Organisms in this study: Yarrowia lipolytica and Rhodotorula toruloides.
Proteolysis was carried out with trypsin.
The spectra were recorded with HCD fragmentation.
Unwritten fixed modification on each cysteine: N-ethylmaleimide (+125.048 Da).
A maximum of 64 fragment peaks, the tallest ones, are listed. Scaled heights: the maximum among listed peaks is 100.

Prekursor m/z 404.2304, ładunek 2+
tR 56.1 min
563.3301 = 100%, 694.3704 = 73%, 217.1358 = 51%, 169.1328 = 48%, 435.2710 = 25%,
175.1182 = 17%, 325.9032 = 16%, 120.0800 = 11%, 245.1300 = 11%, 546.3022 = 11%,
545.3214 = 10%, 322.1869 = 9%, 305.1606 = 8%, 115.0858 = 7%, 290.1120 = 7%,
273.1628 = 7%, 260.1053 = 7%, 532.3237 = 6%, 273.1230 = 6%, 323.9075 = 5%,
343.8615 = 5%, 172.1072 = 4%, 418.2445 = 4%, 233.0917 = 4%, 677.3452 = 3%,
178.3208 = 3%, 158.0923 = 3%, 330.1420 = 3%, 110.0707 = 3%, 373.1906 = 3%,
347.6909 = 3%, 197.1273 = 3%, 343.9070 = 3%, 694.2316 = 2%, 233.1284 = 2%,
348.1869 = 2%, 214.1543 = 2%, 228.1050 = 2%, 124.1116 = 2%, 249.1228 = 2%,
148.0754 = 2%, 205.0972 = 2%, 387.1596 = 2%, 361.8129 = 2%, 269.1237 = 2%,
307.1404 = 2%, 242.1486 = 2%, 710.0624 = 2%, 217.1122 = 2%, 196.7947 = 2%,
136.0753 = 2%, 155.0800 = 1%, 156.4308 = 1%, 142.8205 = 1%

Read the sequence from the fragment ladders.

Precursor m/z 404.2304 at 2+ works out to 806.446 Da neutral mass.

y ladder (C-terminus first), start = water + proton (19.018):
y1 175.1182: +156.1004 = R
y2 322.1869: +147.0687 = F
y3 435.2710: +113.0841 = L/I
y(n) 563.3301: +128.0591 = perhaps Q, or A + G (order unknown)
y(n) 694.3704: +131.0403 = M
Spacing between the final y ion and MH+: 113.08 = L/I

b ladder (N-terminus first), start = proton (1.007):
b2 245.1300: +244.1227 = perhaps F + P, or L/I + M (order unknown)
b(n) 373.1906: +128.0606 = perhaps Q, or A + G (order unknown)
From the last b ion up to MH+ less water: 416.25 = residues left unassigned

Putting the steps together: LM[gap 128.0606]LFR. This is not a full sequence. Read L as L or I.

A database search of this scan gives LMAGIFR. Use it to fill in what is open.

Gap 128.0606 -> AG (128.059)
Peptide mass: 806.447 Da (calculated).

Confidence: 98%
Assigned peaks: 175.12 -> y(1) +R, 322.19 -> y(2) +F, 435.27 -> y(3) +I, 563.33 -> y(5) +AG, 694.37 -> y(6) +M, 347.69 -> y(6)++, 245.13 -> b(2) +LM, 373.19 -> b(4) +AG, 158.09 -> y(1)-NH3, 305.16 -> y(2)-NH3, 418.24 -> y(3)-NH3, 546.30 -> y(5)-NH3, 677.35 -> y(6)-NH3, 217.14 -> a(2), 242.15 -> int. AGI, 260.11 -> int. MAG, 120.08 -> immonium F